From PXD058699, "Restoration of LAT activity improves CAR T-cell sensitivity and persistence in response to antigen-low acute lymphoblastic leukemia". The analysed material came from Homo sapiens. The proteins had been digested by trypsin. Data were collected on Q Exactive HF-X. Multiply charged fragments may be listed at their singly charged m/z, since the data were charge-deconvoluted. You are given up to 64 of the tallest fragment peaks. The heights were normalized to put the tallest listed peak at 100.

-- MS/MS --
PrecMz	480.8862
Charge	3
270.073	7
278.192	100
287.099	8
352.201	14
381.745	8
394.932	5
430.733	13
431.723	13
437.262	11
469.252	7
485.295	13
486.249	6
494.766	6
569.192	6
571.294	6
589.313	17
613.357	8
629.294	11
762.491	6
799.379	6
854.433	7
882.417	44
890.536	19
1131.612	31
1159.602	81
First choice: LS(+79.97)GDQPAAR(+6.02)T(+79.97)PR(+6.02)
Certainty: 80%
Measured neutral mass: 1439.637 Da
Fragment ions:
278.192: y2
890.536: y8-98
430.733: y7^2
381.745: y7-98^2
762.491: y7-98
494.766: y8^2
486.249: y8-17^2